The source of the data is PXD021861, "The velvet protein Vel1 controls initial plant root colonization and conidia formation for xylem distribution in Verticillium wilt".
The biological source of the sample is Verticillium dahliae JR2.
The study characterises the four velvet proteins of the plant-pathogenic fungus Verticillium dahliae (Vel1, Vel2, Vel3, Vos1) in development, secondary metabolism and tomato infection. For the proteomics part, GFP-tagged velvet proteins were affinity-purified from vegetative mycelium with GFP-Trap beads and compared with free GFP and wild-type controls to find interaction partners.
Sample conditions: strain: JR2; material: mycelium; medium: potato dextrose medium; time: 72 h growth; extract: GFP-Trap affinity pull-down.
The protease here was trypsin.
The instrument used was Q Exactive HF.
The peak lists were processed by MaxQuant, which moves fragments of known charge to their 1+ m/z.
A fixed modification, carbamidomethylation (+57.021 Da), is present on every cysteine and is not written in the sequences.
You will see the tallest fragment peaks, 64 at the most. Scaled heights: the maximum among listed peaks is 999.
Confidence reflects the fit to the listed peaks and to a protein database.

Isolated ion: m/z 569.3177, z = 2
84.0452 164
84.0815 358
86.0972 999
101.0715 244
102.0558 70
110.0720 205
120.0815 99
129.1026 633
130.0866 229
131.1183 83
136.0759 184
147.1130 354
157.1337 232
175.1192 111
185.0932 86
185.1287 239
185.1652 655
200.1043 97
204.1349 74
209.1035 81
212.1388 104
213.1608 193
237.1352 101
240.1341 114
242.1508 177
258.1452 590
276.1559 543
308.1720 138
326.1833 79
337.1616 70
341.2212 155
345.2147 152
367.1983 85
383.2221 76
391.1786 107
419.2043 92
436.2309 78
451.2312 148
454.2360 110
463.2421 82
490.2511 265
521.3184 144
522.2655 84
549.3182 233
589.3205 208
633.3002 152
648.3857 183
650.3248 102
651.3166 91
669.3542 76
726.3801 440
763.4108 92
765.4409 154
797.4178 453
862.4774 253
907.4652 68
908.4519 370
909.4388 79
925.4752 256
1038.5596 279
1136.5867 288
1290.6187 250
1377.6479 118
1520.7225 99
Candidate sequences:
1) VLQAHVVDEK, probability 99%
Modified residues: none; Theoretical neutral mass: 1136.6190 Da; Error: +1.6 ppm; Share of listed intensity explained: 74%; Bonds covered: 9 of 9; Precursor neutral mass: 1136.621 Da
Peak identities:
  86.10 immonium L/I
  185.17 a2+
  129.10 y1-H2O+
  258.15 y2-H2O+
  276.16 y2+
  797.42 y7+
  726.38 y6+
  908.45 y8-NH3+
  84.08 immonium K-NH3
  147.11 y1+
  1038.56 y9+
  490.25 y4+
  925.48 y8+
  862.48 b8+
  101.07 immonium Q
  549.32 b5+
  130.09 y1-NH3+
  589.32 y5+
  110.07 immonium H
  213.16 b2+
  648.39 b6+
  242.15 internal LQ
  84.05 immonium E-H2O
  341.22 b3+
  451.23 internal HVVD
  521.32 a5+
  308.17 internal AHV
  454.24 y8-H2O++
  391.18 y3+
  237.14 internal HV
  200.10 internal QA
  463.24 y8++
  209.10 internal AH
  436.23 internal QAHV
  337.16 internal QAH
  102.06 immonium E
  907.47 y8-H2O+